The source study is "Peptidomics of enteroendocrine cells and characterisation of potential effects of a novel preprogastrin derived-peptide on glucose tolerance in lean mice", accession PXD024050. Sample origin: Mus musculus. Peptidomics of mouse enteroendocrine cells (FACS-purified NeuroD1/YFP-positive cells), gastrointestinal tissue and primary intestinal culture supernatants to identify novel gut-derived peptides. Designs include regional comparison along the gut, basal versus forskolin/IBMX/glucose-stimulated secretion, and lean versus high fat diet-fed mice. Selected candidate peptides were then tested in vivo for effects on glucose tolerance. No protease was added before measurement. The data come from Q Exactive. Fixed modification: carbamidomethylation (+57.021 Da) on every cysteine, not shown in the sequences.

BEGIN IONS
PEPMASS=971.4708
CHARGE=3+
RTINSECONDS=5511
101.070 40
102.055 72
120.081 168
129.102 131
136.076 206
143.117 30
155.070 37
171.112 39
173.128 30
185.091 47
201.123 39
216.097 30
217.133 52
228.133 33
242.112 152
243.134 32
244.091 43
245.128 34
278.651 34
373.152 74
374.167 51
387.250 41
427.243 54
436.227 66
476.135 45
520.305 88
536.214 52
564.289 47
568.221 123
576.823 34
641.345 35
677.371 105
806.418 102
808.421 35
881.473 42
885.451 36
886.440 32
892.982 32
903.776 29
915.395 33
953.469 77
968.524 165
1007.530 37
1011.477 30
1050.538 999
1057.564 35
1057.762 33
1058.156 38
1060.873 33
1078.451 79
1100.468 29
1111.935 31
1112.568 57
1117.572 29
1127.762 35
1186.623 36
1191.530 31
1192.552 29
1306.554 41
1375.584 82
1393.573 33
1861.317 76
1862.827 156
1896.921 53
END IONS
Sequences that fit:
* (ac)-AAGMYLEHYLDSIENLPFELQRNF | 99%
Modified residues: acetylation on the N-terminus | Theoretical neutral mass: 2911.3851 Da | Precursor error: +1.9 ppm | Explained intensity: 65% | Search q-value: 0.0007 | Source protein: Inhibitor of growth protein 4 (Ing4, Q8C0D7) | Position in protein: 2-25 | Taxon: Mus musculus | Observed mass: 2911.391 Da
Peaks accounted for: 101.070 imm(Q), 102.055 imm(E), 120.081 imm(F), 136.076 imm(Y), 173.128 internal SI-CO, 185.091 b2, 201.123 internal SI, 216.097 internal EN-CO, 217.133 internal PF-CO, 228.133 internal NL, 242.112 b3, 243.134 internal LE, 244.091 internal EN, 245.128 internal PF, 373.152 b4, 374.167 internal PFE, 436.227 y3, 536.214 b5, 564.289 y4, 677.371 y5, 806.418 y6, 915.395 b8, 953.469 y7, 1050.538 y8, 1078.451 b9, 1191.530 b10, 1306.554 b11, 1375.584 b12-H2O, 1393.573 b12, 1862.827 b16